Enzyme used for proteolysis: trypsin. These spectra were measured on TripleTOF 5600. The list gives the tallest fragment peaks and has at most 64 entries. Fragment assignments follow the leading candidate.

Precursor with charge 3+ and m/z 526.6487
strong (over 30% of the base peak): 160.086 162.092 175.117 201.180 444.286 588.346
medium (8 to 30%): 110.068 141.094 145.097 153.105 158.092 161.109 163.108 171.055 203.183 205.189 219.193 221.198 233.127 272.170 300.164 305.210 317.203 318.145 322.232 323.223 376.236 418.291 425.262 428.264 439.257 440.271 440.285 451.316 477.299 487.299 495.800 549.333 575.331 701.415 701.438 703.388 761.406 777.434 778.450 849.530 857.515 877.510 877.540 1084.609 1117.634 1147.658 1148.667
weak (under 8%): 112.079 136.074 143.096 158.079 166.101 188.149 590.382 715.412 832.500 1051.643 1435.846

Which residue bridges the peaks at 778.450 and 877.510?
The gap amounts to 99.060; the matching residue is valine (V) at residue mass 99.068.

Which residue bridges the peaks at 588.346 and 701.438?
gap=113.092; residue=leucine or isoleucine (L/I); residue mass=113.084

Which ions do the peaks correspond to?
immonium Y 136.074; y1-NH3 158.092; y1 175.117; y3-NH3 300.164; whole tag 305.210; internal PYG 318.145; b5^2 439.257; y5 487.299; b6^2 495.800; y6 588.346; y7 701.438; b4 778.450; y9 857.515; b5 877.510; y11 1117.634; b8 1148.667

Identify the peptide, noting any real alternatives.
(+304.21)-RPYGVITGLAAR
P(correct): 99%

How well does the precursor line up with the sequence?
That is an error of -7.2 ppm, since the calculated m/z is 526.6525.

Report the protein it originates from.
UAP56-interacting factor (Fyttd1, Q91Z49), residues 96 to 107.